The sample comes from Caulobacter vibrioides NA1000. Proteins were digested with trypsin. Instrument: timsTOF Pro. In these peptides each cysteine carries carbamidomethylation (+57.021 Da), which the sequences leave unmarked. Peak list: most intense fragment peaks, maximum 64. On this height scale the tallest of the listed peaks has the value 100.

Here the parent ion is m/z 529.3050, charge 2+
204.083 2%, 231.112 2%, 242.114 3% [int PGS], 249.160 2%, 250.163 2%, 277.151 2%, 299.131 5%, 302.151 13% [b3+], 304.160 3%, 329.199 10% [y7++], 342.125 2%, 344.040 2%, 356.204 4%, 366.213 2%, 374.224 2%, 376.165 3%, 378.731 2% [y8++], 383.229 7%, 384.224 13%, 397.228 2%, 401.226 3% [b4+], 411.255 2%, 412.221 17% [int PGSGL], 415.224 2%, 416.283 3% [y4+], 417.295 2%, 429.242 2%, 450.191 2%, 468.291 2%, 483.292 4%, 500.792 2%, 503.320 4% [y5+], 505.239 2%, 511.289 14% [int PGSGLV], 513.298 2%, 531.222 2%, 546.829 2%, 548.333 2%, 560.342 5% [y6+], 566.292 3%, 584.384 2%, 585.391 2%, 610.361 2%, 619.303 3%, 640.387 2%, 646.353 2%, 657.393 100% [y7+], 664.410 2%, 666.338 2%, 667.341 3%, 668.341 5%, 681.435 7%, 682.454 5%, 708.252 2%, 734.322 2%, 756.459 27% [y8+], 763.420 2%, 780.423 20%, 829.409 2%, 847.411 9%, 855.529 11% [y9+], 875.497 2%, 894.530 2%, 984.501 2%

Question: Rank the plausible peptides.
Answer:
- AMVVPGSGLVK (confidence 99%)

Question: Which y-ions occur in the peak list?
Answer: y4, y5, y6, y7, y8 and y9.

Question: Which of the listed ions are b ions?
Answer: b3 and b4.